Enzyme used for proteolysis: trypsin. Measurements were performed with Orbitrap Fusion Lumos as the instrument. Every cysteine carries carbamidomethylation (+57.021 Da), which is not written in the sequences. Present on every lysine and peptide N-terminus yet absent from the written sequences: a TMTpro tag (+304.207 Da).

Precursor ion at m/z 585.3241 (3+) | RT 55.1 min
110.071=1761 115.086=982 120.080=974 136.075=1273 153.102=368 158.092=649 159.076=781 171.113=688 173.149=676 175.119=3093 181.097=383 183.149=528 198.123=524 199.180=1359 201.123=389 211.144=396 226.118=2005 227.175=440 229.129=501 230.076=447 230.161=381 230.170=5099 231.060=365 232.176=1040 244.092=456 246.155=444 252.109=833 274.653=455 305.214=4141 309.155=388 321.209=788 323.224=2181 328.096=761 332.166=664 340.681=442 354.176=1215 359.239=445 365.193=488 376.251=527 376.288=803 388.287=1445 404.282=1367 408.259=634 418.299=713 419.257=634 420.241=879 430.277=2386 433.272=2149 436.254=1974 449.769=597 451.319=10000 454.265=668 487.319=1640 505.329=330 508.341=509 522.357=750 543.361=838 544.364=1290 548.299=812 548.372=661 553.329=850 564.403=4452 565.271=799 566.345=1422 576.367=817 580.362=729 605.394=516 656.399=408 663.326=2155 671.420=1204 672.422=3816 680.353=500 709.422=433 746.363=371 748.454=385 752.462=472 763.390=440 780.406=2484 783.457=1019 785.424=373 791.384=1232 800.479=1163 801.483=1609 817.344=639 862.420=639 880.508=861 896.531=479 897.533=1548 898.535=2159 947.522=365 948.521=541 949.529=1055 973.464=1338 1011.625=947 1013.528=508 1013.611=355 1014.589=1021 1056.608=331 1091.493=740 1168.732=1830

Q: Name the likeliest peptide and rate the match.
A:
1. QDDQAGDGVIK (very high)

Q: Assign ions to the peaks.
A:
y1	451.319
y2	564.403
tag ion	305.214
b3	663.326
b1	433.272
b4	791.384
b2	548.299
b8	1091.493
b5	862.420
a4	763.390

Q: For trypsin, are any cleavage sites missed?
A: Zero missed sites.

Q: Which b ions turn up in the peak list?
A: b1, b2, b3, b4, b5 and b8.

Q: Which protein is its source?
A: eIF-2-alpha kinase GCN2 (Eif2ak4, Q9QZ05), residues 880 to 890.

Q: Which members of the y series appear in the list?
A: y1 and y2.